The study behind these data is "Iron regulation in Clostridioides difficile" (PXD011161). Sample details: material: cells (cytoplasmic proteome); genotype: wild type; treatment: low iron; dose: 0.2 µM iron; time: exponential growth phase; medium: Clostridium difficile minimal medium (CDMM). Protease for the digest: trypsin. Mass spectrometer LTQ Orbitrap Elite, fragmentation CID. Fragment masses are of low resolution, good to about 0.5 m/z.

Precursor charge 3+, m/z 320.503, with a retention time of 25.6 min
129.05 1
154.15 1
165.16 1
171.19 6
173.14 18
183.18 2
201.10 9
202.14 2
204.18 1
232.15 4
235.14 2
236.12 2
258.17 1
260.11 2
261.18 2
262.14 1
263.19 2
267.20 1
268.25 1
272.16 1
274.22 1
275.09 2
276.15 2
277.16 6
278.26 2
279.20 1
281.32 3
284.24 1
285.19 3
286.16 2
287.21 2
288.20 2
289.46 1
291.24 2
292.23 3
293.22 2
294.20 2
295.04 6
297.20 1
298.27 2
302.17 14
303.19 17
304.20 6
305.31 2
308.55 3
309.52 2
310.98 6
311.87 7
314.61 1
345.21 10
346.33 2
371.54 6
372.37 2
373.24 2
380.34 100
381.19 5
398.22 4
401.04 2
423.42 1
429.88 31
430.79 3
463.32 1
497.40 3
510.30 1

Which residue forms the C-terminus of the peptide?
That is lysine (K).

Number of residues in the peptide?
Residue count: 8.

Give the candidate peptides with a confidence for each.
TVDFVNHK (0.98)

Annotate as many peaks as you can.
y3 398.22 | y4 497.40 | y6 2+ 380.34 | y7 2+ 429.88 | b2 201.10 | a2 173.14

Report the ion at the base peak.
m/z: 380.34 | Ion: y6 2+ | Description: the last 6 residues (DFVNHK), charge 2+